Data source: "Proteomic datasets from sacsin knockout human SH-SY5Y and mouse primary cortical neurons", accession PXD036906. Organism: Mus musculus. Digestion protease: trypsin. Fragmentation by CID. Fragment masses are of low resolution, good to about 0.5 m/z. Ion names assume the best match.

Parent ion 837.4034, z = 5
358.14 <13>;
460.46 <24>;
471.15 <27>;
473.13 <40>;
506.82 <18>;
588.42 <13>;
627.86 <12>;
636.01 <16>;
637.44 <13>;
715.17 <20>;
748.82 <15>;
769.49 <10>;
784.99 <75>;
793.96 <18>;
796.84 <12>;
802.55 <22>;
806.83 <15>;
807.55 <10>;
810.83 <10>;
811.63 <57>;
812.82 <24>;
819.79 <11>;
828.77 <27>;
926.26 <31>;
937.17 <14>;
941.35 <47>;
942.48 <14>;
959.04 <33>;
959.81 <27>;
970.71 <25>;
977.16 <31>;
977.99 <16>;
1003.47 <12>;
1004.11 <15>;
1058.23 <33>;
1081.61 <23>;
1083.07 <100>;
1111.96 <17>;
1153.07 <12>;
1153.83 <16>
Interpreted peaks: 715.17 (y4) | 941.35 (y6) | 471.15 (y6²⁺) | 506.82 (y7²⁺) | 588.42 (y8²⁺) | 977.16 (y22³⁺) | 1083.07 (y25³⁺) | 1111.96 (y26³⁺) | 473.13 (b3) | 636.01 (b4) | 937.17 (b7) | 358.14 (y1-H2O or y4²⁺) | 942.48 (y6 M+1)
Sequences that fit:
#1 [TMT6plex]-DAGYITSPGYPQDYPSHQNC[Carbamidomethyl]EWIVYAPEPNQK[TMT6plex], probability 0.90
Modifications: a TMT 6/10/11-plex tag on the N-terminus, carbamidomethylation on C20 and a TMT 6/10/11-plex tag on K32; Chemical formula: C183[13C]8H274N44[15N]2O58S; Cleavages seen: 9 of 31; Precursor neutral mass: 4181.981 Da; Order not shown by the fragments: D1-G3, I5-T6, P8-Y10, P11-V24, P27-E28, P29-K32